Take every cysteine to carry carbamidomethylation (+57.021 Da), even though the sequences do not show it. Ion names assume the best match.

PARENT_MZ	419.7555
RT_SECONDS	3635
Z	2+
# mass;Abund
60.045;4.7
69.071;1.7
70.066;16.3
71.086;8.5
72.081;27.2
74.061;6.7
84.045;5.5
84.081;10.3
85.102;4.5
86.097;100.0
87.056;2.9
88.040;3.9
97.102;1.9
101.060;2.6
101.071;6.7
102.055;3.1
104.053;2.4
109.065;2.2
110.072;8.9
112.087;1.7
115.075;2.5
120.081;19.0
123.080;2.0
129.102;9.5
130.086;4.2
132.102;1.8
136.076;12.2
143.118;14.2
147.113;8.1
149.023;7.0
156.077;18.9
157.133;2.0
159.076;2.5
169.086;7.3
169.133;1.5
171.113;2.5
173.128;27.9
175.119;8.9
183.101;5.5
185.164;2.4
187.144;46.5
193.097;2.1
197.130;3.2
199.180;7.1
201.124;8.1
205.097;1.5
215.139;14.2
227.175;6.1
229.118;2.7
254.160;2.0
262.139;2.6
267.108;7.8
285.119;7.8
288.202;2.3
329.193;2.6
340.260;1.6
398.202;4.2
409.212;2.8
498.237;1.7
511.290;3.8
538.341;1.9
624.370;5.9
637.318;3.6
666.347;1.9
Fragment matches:
mz,ion
74.061,a1
84.045,immonium E-H2O
86.097,immonium L/I
102.055,immonium E
110.072,immonium H
156.077,y1
187.144,a2
197.130,b2-H2O
199.180,LL-CO internal
215.139,b2
227.175,LL internal
267.108,y2-H2O
285.119,y2
340.260,LLL internal
398.202,y3
511.290,y4
624.370,y5
Match: TLLLIEH - 98%
Molecular formula: C39H67N9O11
Cleavages seen: 5 of 6
From protein: Epsin related protein (GL50803_003256, A8BIK9)
Position in protein: 83-89
Taxon: Giardia intestinalis
Observed mass: 837.496 Da
Specificity: one end was not made by the enzyme
Order taken from the database: T1-L2

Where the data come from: Species: Giardia lamblia ATCC 50803. Sample details: material: trophozoite cells; medium: TYI-S-33; strain: WB-C6; genotype: parental, metronidazole sensitive. Enzyme: trypsin. Acquisition: HCD on Q Exactive Plus.